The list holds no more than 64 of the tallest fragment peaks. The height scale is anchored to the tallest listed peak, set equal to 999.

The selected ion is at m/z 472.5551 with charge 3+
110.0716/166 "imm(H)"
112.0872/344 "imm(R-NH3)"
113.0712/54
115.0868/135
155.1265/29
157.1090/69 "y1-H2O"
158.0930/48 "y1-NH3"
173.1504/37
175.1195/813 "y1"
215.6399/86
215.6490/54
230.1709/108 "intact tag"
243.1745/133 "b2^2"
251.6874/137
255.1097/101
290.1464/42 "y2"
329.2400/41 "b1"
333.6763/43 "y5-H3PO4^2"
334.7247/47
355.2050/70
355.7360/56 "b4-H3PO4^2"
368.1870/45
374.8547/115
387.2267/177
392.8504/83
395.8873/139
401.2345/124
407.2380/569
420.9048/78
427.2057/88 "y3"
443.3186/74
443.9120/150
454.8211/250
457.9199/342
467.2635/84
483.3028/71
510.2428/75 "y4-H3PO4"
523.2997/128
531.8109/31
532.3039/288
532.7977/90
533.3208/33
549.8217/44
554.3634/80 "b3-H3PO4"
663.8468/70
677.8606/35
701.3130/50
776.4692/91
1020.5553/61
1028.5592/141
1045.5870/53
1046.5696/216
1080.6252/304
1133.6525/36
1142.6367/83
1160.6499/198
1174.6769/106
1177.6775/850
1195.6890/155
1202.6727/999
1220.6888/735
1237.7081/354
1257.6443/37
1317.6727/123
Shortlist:
  [TMT6plex]-VRS[Phospho]RT[Phospho]HDR, 99%
Chemical formula: C48[13C]4H93N20[15N]O21P2
Monoisotopic mass: 1414.6435 Da
Precursor mass error: +0.0 ppm
Intensity explained: 20%
Organism: Homo sapiens
Observed mass: 1414.643 Da
Stretches of unproven order: S3-T5

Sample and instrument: This sample is of Homo sapiens origin. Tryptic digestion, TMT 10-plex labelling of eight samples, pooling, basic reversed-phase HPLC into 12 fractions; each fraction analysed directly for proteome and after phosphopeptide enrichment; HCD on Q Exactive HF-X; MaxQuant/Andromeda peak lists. The sample: strain: iPSC line with NKX2-1 GFP and SFTPC tdTomato reporters; material: iPSC-derived alveolar epithelial type 2 cells; genotype: doxycycline-inducible KRAS G12D in AAVS1; extract: phosphopeptide enrichment; tmt mix: doxycycline vs vehicle. Cleaved with trypsin. Instrument: Q Exactive HF-X. Where isotope peaks gave a fragment's charge, it was converted to its singly charged m/z.